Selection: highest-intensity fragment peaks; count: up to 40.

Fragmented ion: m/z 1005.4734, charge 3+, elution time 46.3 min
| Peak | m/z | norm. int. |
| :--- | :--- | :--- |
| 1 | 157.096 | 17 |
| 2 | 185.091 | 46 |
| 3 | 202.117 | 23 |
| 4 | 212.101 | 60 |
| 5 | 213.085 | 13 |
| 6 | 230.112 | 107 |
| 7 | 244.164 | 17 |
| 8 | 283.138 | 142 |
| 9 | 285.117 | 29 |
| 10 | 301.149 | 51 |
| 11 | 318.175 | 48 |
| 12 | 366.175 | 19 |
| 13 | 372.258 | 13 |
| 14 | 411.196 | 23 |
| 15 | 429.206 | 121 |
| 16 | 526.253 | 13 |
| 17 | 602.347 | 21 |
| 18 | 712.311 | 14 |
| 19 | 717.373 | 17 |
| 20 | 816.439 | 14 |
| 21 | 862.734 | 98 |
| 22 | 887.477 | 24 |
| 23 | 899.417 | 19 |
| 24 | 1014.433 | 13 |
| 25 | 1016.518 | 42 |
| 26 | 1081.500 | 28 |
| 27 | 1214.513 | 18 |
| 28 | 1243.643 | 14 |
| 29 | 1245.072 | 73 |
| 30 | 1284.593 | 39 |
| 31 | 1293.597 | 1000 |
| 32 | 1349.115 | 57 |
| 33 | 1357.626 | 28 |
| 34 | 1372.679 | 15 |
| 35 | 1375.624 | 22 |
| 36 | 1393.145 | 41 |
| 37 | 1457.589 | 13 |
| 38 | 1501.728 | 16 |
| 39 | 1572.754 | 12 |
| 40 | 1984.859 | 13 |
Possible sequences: {"[+57.0215]-ATAQPPTETGESSQAEENIEAVDETKPK": "70%", "none of these": "30%"}
Fragment assignments: {"1293.597": "y24^2", "283.138": "b3-18", "429.206": "b4", "230.112": "b2", "1245.072": "y23^2", "212.101": "b2-18", "1349.115": "y25-17^2", "301.149": "b3", "1016.518": "y9", "1393.145": "y26^2", "1284.593": "y24-18^2", "1081.500": "y20^2", "1357.626": "y25^2", "887.477": "y8", "202.117": "a2", "411.196": "b4-18", "602.347": "y5", "717.373": "y6", "244.164": "y2", "1501.728": "y13", "1372.679": "y12", "816.439": "y7", "1243.643": "y11", "372.258": "y3", "526.253": "b5", "1572.754": "y14"}

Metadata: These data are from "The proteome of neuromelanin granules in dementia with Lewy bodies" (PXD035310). The specimen is from Homo sapiens. Digestion enzyme: trypsin. MS2 spectra: HCD, acquired on Orbitrap Fusion Lumos.